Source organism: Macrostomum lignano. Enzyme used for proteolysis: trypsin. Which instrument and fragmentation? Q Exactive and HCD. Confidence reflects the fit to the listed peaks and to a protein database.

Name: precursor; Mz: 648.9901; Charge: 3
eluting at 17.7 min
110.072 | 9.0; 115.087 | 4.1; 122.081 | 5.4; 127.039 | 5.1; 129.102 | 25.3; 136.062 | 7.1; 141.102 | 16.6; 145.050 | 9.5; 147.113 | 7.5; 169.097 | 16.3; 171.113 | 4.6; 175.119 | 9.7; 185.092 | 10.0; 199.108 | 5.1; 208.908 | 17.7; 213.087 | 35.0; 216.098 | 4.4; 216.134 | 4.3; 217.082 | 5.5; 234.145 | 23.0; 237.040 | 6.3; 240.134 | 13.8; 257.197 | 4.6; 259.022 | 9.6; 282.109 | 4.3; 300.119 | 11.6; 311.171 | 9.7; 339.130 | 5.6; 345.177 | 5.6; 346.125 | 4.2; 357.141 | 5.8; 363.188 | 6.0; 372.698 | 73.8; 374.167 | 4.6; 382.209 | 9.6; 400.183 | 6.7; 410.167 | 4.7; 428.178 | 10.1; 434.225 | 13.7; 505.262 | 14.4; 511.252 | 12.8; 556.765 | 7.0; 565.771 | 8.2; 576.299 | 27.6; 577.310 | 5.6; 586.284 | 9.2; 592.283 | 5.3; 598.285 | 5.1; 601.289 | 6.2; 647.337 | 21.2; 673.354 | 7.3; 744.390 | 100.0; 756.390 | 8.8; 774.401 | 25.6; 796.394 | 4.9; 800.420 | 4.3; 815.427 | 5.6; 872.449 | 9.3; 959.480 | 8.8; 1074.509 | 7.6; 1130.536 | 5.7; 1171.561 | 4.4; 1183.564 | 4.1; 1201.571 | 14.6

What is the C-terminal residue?
Lysine [K].

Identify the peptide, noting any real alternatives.
KKTDEATPDSGAPAAAAESK - 99%

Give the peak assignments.
147.113: y1
234.145: y2
363.188: y3
434.225: y4
505.262: y5
576.299: y6
647.337: y7
744.390: y8
372.698: y8(2+)
815.427: y9
872.449: y10
959.480: y11
1074.509: y12
1171.561: y13
586.284: y13(2+)
257.197: b2
129.102: b2(2+)
673.354: b6
774.401: b7
1130.536: b11
565.771: b11(2+)
1201.571: b12
601.289: b12(2+)
216.134: y2-H2O
345.177: y3-H2O
171.113: b3-NH3(2+)
756.390: b7-H2O
556.765: b11-H2O(2+)
1183.564: b12-H2O
592.283: b12-H2O(2+)
141.102: int(AP-CO)
169.097: int(AP)
185.092: int(PD-CO)
199.108: int(TP)
213.087: int(PD)
216.098: int(SGA)
217.082: int(TD)
240.134: int(APA)
282.109: int(PDS-H2O)
300.119: int(PDS)
311.171: int(APAA)
346.125: int(TDE)
357.141: int(PDSG)
382.209: int(PAAAA)
428.178: int(PDSGA)
511.252: int(PAAAAE)

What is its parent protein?
Calnexin (BOX15_Mlig033895g1, A0A267H5K1), residues 531 to 550; it is shared, with other genes numbering 1.

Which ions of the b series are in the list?
b2, b6, b7, b11 and b12.

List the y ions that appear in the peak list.
y1, y2, y3, y4, y5, y6, y7, y8, y9, y10, y11, y12 and y13.

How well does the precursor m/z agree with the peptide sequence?
Theory gives m/z 648.9885; the error is then +2.5 ppm.